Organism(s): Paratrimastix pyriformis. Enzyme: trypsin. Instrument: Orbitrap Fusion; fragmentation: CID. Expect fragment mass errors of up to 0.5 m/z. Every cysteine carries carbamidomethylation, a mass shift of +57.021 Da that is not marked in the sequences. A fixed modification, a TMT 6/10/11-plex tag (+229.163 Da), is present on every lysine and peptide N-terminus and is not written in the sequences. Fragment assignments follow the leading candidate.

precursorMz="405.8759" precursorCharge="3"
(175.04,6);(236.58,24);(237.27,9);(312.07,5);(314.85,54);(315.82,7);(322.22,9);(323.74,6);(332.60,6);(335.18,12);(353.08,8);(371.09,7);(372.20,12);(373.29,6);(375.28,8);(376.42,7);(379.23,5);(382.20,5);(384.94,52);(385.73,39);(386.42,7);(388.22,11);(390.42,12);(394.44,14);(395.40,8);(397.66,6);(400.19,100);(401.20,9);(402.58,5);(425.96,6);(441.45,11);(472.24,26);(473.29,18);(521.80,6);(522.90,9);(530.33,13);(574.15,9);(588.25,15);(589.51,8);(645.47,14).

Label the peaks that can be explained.
175.04 y1, 335.18 y2, 472.24 y3, 236.58 y3++, 314.85 y5++, 372.20 y6++, 588.25 b4, 645.47 b5, 441.45 b7++, 400.19 p-H2O+++

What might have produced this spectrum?
TAADGVHCR
How sure: near certain, 99%
Lower-ranked matches: none in contention

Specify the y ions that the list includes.
y1, y2, y3, y5 and y6.